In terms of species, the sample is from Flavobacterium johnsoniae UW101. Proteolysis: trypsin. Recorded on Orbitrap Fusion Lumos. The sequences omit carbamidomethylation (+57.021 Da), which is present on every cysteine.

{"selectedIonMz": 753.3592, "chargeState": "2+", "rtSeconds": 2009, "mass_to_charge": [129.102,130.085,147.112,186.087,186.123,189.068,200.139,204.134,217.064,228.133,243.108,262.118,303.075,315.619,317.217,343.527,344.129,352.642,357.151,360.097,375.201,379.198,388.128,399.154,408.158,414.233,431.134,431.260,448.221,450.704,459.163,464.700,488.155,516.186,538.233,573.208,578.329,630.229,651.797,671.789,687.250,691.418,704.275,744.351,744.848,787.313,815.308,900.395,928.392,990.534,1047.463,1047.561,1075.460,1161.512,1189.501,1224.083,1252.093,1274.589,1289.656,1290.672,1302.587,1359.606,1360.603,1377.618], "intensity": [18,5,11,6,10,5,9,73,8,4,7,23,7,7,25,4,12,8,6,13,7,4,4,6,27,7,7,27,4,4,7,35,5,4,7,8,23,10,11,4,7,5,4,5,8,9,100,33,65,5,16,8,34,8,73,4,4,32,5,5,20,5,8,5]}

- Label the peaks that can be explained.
  147.112	y1 +K
204.134	y2 +G
317.217	y3 +I
431.260	y4 +N
578.329	y5 +F
691.418	y6 +I
990.534	y10
1047.561	y11 +G
1289.656	y15
217.064	b2 +M(+15.99)S(-18.01)
388.128	b5 +GGG
459.163	b6 +A
516.186	b7 +G
573.208	b8 +G
630.229	b9 +G
687.250	b10 +G
815.308	b11 +Q
928.392	b12 +I
1075.460	b13 +F
1189.501	b14 +N
1302.587	b15 +I
1359.606	b16 +G
129.102	y1-H2O
130.085	y1-NH3
186.123	y2-H2O
414.233	y4-NH3
189.068	a2
787.313	a11
900.395	a12
1047.463	a13
1161.512	a14
1274.589	a15
744.351	precursor-H2O++
744.848	precursor-NH3++
186.087	int(GQ)
200.139	int(NI-CO)
228.133	int(NI)
243.108	int(GGQ)
262.118	int(FN)
375.201	int(IFN)
1360.603	b16 M+1

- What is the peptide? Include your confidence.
    M(+15.99)S(-18.01)GGGAGGGGQIFNIGK, probability 0.90